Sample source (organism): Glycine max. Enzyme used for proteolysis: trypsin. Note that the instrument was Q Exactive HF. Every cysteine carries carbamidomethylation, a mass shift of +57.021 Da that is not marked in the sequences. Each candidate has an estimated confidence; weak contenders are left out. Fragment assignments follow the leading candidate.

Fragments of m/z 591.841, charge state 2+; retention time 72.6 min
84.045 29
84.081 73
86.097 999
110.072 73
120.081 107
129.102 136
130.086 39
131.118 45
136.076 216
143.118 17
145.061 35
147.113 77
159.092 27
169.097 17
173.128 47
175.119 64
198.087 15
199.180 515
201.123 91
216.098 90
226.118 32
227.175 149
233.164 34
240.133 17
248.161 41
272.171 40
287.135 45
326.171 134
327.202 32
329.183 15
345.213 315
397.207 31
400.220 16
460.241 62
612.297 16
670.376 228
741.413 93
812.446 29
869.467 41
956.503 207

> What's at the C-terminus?
Lysine [K].

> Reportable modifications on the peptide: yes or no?
No, none.

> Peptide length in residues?
It contains 12 residues.

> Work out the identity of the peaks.
147.113: y1
248.161: y2
345.213: y3
460.241: y4
670.376: y6
741.413: y7
812.446: y8
869.467: y9
956.503: y10
227.175: b2
129.102: y1-18
130.086: y1-17
327.202: y3-18
199.180: a2
145.061: int SG
169.097: int AP
173.128: int LS-28
198.087: int SGA-18
201.123: int LS
216.098: int SGA
240.133: int AAP
287.135: int SGAA
326.171: int PLD
329.183: int LSGA
397.207: int APLD
84.081: immonium K-17
86.097: immonium L/I

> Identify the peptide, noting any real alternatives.
LLSGAAPLDPTK, 0.99

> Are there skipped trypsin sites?
There are none.

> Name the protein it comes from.
K Homology domain-containing protein (LOC100782717, I1MXD1), residues 74 to 85.

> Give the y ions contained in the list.
y1, y2, y3, y4, y6, y7, y8, y9 and y10.